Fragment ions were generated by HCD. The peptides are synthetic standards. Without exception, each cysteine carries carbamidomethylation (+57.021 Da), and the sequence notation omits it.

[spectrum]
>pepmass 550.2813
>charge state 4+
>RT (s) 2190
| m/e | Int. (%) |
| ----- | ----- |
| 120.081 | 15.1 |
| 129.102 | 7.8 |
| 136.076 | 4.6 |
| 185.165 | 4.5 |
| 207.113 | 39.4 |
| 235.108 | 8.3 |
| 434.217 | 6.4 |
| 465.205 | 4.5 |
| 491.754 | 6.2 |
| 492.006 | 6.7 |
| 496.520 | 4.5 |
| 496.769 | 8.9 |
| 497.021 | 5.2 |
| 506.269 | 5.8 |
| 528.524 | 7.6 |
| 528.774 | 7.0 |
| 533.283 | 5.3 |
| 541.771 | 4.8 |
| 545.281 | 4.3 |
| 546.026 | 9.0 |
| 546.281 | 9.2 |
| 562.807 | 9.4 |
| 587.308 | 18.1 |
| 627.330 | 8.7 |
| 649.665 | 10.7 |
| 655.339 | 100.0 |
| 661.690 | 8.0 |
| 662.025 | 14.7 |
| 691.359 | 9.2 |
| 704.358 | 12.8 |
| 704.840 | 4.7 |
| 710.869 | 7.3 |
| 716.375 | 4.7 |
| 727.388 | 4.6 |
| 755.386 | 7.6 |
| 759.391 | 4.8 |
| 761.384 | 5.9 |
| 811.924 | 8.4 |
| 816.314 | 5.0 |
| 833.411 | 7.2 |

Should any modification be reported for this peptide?
No, none to report.

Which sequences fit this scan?
SFGFHLQQELGRAGHVVCR (99%)

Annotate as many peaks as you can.
imm F = 120.081, a2 = 207.113, b2 = 235.108, y3 = 434.217, y17 4+ = 491.754, y17 4+ M+1 = 492.006, y9 2+ = 506.269, y18 4+ = 528.524, y18 4+ M+1 = 528.774, y4 = 533.283, parent-NH3 4+ = 546.026, parent-NH3 4+ M+1 = 546.281, y10 2+ = 562.807, y15 3+ = 587.308, y11 2+ = 627.330, y17 3+ = 655.339, y12 2+ = 691.359, y18 3+ = 704.358, y13 2+ = 755.386, y14 2+ = 811.924, b15 2+ = 833.411